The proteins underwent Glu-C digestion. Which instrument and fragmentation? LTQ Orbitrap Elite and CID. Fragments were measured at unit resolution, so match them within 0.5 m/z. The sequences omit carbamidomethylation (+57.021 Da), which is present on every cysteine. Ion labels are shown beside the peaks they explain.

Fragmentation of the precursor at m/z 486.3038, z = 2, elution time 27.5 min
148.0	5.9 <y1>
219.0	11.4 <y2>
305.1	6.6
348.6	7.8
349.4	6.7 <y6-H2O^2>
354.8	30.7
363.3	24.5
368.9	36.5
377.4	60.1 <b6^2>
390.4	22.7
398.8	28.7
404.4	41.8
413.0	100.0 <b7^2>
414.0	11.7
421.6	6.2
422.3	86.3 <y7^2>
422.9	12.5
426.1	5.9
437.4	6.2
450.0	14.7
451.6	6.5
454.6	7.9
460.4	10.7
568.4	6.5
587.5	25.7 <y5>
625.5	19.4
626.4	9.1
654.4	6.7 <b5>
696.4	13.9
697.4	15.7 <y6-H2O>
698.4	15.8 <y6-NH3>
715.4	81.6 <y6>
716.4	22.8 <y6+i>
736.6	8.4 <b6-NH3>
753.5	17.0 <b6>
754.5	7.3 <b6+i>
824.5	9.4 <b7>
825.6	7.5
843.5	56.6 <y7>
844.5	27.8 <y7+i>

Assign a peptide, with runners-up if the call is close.
  KKQRLVAE, probability 99%

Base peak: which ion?
The identity of the m/z 413.0 peak is b7^2: the first 7 residues (KKQRLVA), charge 2+.

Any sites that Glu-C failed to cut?
Zero missed sites.

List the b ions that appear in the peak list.
b5, b6 and b7.